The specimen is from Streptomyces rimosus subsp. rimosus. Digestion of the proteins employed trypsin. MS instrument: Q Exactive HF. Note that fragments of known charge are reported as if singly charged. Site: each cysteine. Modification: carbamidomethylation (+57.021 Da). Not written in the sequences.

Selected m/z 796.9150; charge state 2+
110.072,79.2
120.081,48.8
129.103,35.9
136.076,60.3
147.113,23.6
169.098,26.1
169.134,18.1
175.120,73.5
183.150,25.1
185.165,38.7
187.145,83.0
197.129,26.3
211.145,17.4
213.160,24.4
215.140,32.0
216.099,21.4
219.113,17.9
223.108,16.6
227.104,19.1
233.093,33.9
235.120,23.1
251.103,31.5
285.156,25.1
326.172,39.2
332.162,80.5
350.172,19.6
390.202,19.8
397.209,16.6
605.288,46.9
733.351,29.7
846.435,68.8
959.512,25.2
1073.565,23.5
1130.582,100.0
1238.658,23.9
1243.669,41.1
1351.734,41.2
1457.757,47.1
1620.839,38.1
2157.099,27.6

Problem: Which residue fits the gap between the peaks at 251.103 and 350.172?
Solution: Observed 99.069, residue mass 99.068, matched to valine (V).

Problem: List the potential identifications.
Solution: YSVIGNILQTNAGDK
Assignment confidence: 99%

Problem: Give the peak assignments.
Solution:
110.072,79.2 unknown
120.081,48.8 unknown
129.103,35.9 y1-H2O+
136.076,60.3 imm. Y
147.113,23.6 y1+
169.098,26.1 unknown
169.134,18.1 unknown
175.120,73.5 unknown
183.150,25.1 unknown
185.165,38.7 internal VI-CO
187.145,83.0 unknown
197.129,26.3 unknown
211.145,17.4 unknown
213.160,24.4 internal VI
215.140,32.0 unknown
216.099,21.4 internal TN
219.113,17.9 unknown
223.108,16.6 a2+
227.104,19.1 unknown
233.093,33.9 b2-H2O+
235.120,23.1 unknown
251.103,31.5 b2+
285.156,25.1 internal IGN
326.172,39.2 unknown
332.162,80.5 b3-H2O+
350.172,19.6 b3+
390.202,19.8 y4+
397.209,16.6 unknown
605.288,46.9 y6+
733.351,29.7 y7+
846.435,68.8 y8+
959.512,25.2 y9+
1073.565,23.5 y10+
1130.582,100.0 y11+
1238.658,23.9 unknown
1243.669,41.1 y12+
1351.734,41.2 unknown
1457.757,47.1 unknown
1620.839,38.1 unknown
2157.099,27.6 unknown

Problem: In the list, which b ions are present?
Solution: b2 and b3.